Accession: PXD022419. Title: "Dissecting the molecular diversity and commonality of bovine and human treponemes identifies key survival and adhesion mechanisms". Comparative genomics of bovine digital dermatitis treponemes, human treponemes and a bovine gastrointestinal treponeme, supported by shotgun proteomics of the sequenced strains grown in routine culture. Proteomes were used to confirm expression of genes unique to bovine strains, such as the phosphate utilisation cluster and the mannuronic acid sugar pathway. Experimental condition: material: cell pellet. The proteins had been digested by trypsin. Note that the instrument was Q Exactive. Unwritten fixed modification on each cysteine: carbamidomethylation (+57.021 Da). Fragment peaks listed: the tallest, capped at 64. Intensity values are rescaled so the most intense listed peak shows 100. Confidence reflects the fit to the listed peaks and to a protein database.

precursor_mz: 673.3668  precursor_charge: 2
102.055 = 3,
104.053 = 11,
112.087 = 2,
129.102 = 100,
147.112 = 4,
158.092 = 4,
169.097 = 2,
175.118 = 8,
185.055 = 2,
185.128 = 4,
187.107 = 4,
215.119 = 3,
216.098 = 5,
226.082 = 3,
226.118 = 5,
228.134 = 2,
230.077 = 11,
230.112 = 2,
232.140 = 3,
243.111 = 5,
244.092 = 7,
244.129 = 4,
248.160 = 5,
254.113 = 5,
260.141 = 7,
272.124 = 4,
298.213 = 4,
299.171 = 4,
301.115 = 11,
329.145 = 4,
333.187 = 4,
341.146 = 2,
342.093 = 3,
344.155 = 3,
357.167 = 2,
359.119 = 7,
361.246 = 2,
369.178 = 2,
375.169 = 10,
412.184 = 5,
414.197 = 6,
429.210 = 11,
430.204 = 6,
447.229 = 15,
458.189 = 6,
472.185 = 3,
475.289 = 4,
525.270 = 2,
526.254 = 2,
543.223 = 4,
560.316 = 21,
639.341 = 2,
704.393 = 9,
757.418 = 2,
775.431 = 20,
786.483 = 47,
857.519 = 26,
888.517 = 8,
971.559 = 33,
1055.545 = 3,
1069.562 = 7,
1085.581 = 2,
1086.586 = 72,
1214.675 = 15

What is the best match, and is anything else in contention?
MKDNAILINTGR (0.99)

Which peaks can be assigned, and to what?
imm(M) = 104.053, imm(R-NH3) = 112.087, y1-NH3 = 158.092, y1 = 175.118, int. AI = 185.128, int. NT = 216.098, int. IN = 228.134, int. DN = 230.077, y2 = 232.140, int. KD = 244.129, b2 = 260.141, int. AIL = 298.213, int. NAI = 299.171, int. DNA = 301.115, y3 = 333.187, b3 = 375.169, int. DNAI = 414.197, int. KDNA = 429.210, y4-NH3 = 430.204, y4 = 447.229, b4-NH3 = 472.185, b5-NH3 = 543.223, y5 = 560.316, y7 = 786.483, y8 = 857.519, y9 = 971.559, y10-NH3 = 1069.562, y10 = 1086.586, y11 = 1214.675
Probably co-isolated: VDNEIATQNLTK (2+, m/z 673.35): y1 = 147.112, y2 = 248.160, b3 = 329.145, y3 = 361.246, b4 = 458.189, y4 = 475.289, y6 = 704.393, y7 = 775.431, y8 = 888.517